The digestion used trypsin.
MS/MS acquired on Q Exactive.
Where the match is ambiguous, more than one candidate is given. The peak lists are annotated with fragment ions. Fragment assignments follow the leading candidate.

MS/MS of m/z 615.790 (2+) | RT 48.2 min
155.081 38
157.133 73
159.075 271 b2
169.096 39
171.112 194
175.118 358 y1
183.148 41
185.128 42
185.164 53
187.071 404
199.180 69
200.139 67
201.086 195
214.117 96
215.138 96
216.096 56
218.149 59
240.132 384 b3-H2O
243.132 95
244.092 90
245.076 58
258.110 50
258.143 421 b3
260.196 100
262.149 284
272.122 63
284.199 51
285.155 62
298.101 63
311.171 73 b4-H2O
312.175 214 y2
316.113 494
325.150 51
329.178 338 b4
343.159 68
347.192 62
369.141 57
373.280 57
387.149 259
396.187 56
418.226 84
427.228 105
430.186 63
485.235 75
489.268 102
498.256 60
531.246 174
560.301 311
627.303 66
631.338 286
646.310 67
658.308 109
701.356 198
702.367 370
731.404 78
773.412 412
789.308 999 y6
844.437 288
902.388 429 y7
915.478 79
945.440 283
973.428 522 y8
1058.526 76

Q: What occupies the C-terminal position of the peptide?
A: Arginine, R.

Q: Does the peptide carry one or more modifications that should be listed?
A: Yes, the peptide has carbamidomethylation on C7.

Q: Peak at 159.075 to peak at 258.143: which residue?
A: The step is 99.068; valine (V) has residue mass 99.068 and matches it.

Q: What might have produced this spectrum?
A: ASVALGC[+57.0215]MEHR, confident, 99%

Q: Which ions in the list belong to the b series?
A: b2, b3 and b4.

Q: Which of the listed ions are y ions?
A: y1, y2, y6, y7 and y8.

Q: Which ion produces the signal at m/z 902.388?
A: The peak at m/z 902.388 is assigned to y7, which represents the last 7 residues (LGCMEHR), charge 1+.